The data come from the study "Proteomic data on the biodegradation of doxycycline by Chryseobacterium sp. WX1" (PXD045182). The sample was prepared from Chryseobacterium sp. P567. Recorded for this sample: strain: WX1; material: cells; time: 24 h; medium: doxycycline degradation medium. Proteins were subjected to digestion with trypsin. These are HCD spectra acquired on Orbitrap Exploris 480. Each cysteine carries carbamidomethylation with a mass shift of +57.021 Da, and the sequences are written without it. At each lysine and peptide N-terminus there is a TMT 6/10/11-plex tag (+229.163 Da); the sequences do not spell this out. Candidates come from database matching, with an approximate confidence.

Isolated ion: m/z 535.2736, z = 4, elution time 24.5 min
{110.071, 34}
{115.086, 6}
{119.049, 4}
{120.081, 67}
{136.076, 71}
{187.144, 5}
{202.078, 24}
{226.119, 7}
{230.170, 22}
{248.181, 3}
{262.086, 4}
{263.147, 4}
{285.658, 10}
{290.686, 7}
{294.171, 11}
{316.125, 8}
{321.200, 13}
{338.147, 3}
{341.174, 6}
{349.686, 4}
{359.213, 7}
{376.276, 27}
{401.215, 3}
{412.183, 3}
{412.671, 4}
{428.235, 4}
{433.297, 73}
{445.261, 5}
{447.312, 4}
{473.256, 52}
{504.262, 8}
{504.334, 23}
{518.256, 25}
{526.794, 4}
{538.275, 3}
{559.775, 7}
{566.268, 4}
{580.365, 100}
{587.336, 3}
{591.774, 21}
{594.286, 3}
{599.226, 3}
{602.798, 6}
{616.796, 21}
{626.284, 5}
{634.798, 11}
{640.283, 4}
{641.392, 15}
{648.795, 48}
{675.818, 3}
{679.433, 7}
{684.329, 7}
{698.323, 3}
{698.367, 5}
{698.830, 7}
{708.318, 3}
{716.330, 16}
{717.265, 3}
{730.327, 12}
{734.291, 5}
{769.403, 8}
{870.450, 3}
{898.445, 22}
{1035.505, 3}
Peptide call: ENPQAEHM(+15.99)NYVFGK
P(correct): 0.99
Other possibilities: none
Modified residues: oxidation on M8 | Chemical formula: C89[13C]8H146N22[15N]2O28S | Monoisotopic mass: 2137.0668 Da | Explained intensity: 70% | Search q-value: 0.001 | Source protein: Phenylacetic acid degradation bifunctional protein PaaZ (paaZ, A0A411DSJ9) | Position in protein: 794-807
Fragment matches: 110.071 = H immonium, 120.081 = F immonium, 136.076 = Y immonium, 226.119 = PQ internal, 230.170 = whole tag, 262.086 = M(+15.99)N internal, 290.686 = y3++, 338.147 = AEH internal, 359.213 = b1, 376.276 = y1, 433.297 = y2, 445.261 = a2, 473.256 = b2, 518.256 = b7++, 580.365 = y3, 591.774 = b8++, 640.283 = b9-NH3++, 648.795 = b9++, 679.433 = y4, 698.367 = b4, 730.327 = b10++, 769.403 = b5, 870.450 = a6, 898.445 = b6, 1035.505 = b7